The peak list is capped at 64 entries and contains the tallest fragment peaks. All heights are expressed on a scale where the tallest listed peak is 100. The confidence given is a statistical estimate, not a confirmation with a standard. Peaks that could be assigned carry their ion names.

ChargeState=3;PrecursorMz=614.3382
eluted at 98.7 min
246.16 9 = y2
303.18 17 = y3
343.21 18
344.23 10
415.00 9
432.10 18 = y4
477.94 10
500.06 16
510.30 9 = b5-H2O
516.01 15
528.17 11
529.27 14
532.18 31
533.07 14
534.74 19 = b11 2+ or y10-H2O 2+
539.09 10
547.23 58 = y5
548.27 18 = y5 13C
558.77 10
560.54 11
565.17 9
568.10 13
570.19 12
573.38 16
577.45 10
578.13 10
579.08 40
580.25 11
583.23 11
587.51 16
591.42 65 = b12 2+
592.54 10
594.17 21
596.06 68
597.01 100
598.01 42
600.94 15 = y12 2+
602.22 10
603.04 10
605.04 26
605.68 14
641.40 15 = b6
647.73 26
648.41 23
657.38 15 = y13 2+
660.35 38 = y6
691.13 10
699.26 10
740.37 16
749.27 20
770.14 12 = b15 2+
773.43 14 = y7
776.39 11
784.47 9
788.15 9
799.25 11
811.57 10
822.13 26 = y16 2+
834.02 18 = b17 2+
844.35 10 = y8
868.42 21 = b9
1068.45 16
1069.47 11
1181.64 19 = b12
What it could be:
* VVESIIGGIEALLDEGAR [firm, 99%]
Chemical formula: C80H137N21O28
Calculated mass: 1839.9942 Da
Matched intensity: 34%
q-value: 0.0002
Observed mass: 1839.993 Da
Order not fixed by the main ion series: E3-I5, G7-I9

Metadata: Proteins were digested with trypsin. Fragmentation | CID. Fragment tolerance: 0.5 m/z.